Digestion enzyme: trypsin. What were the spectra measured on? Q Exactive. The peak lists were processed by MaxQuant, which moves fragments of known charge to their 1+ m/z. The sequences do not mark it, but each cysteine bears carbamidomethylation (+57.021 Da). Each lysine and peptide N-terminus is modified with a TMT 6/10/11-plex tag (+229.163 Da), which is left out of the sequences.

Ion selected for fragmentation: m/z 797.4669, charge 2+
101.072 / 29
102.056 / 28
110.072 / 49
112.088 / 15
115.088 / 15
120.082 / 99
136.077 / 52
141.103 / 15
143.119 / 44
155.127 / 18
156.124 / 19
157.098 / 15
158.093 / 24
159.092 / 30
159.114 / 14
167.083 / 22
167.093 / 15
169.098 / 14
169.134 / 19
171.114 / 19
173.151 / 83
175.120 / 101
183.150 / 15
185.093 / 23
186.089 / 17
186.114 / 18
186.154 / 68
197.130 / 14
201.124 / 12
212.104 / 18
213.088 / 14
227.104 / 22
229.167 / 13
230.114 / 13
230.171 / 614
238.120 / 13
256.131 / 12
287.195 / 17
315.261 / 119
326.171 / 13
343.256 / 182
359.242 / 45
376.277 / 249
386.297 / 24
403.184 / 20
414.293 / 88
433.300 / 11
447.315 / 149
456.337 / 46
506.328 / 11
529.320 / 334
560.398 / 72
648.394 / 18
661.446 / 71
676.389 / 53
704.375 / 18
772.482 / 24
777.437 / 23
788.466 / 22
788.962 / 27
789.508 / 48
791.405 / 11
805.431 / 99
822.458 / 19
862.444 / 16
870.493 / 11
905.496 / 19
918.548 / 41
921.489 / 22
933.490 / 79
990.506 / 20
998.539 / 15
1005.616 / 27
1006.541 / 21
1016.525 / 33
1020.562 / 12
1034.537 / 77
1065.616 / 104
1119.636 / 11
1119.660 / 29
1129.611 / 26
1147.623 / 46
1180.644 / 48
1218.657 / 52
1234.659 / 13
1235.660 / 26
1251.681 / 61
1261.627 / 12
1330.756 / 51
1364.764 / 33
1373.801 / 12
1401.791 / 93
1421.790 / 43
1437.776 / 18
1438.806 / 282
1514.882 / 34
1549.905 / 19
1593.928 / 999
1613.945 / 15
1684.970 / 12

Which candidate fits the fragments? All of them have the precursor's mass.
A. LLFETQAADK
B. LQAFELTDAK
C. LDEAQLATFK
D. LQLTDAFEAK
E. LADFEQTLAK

Select E (LADFEQTLAK). Matched fragment ions of the b and y series: 5 for A, 6 for B, 4 for C, 6 for D and 18 for E.

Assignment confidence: almost certain, 99%
Labelled peaks: 376.28 is y1+, 447.32 is y2+, 560.40 is y3+, 661.45 is y4+, 789.51 is y5+, 918.55 is y6+, 1065.62 is y7+, 1180.64 is y8+, 1251.68 is y9+, 343.26 is b1+, 414.29 is b2+, 529.32 is b3+, 676.39 is b4+, 805.43 is b5+, 933.49 is b6+, 1034.54 is b7+, 1147.62 is b8+, 1218.66 is b9+, 772.48 is y5-NH3+, 1234.66 is y9-NH3+, 1016.53 is b7-H2O+, 1129.61 is b8-H2O+, 315.26 is a1+, 386.30 is a2+, 648.39 is a4+, 777.44 is a5+, 905.50 is a6+, 1006.54 is a7+, 788.47 is p-H2O++, 788.96 is p-NH3++, 1593.93 is p+, 101.07 is immonium Q, 102.06 is immonium E, 120.08 is immonium F, 230.17 is intact tag